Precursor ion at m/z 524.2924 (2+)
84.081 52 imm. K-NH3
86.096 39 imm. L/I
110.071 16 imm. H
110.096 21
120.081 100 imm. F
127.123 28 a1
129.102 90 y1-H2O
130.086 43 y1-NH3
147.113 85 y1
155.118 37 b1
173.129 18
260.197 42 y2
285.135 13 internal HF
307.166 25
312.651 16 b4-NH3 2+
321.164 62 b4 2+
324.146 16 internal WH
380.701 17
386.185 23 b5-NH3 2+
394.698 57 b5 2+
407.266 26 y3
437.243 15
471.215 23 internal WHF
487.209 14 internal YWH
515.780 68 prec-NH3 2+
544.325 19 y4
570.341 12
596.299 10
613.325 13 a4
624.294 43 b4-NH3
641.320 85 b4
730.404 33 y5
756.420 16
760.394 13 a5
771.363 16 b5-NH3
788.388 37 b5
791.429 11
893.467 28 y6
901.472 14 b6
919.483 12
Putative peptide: (+26)-KYWHFIK (confidence 90%)
Modifications: an acetaldehyde adduct on the N-terminus | Calculated monoisotopic mass: 1046.5702 Da | Intensity explained: 88% | Protein match: Pyrophosphate--fructose 6-phosphate 1-phosphotransferase (pfp, A0A2M8TLD3) | Organism: Prevotella intermedia | Observed mass: 1046.570 Da | Stretches of unproven order: none

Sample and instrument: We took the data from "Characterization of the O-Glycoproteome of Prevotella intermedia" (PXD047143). Source species: Prevotella intermedia ATCC 25611 = DSM 20706. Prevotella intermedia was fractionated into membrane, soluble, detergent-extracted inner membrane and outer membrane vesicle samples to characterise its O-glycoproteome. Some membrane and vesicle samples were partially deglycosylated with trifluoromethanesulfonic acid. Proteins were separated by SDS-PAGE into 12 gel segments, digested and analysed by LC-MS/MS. Experimental condition: strain: ATCC 25611. Digestion protease: trypsin. MS instrument: Orbitrap Fusion Lumos | fragmentation: HCD.